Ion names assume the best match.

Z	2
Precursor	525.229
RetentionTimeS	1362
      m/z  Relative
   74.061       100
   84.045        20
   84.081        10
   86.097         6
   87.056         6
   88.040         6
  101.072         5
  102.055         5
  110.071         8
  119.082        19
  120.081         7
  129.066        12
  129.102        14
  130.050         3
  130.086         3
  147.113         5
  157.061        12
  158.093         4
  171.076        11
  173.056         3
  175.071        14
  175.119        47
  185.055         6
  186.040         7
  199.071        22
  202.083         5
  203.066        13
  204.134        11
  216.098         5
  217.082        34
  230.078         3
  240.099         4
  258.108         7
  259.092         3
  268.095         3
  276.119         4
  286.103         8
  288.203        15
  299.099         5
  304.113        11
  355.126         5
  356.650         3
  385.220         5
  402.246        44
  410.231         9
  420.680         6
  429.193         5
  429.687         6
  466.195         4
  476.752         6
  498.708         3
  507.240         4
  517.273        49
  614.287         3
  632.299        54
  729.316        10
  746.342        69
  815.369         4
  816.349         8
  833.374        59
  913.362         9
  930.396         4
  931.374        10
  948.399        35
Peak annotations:
y1: 175.119
y2: 288.203
y3: 402.246
y4: 517.273
y5: 632.299
y6: 746.342
y7: 833.374
y8: 948.399
b2: 217.082
b3: 304.113
y1-NH3: 158.093
y3-NH3: 385.220
y5-H2O: 614.287
y6-NH3: 729.316
y7-H2O: 815.369
y7-NH3: 816.349
y8-H2O: 930.396
y8-NH3: 931.374
y8-NH3++: 466.195
b2-H2O: 199.071
b3-H2O: 286.103
a1: 74.061
a3: 276.119
internal N(+0.98)S-CO: 175.071
internal N(+0.98)S-H2O: 185.055
internal SN: 202.083
internal N(+0.98)S: 203.066
internal ND: 230.078
immonium L/I: 86.097
immonium N: 87.056
immonium D: 88.040
Sequences that fit:
* TN(+0.98)SNDDNIR, 99%
Molecular formula: C39H64N14O20
Theoretical neutral mass: 1048.4421 Da
From protein: THO complex subunit 5 homolog (Thoc5, Q8BKT7)
Residues: 591-599
Residues whose order the peaks leave open: none

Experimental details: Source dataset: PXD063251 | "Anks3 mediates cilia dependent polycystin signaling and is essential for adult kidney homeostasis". The sample originates from Mus musculus. The digest was prepared with trypsin. Which instrument? Q Exactive Plus.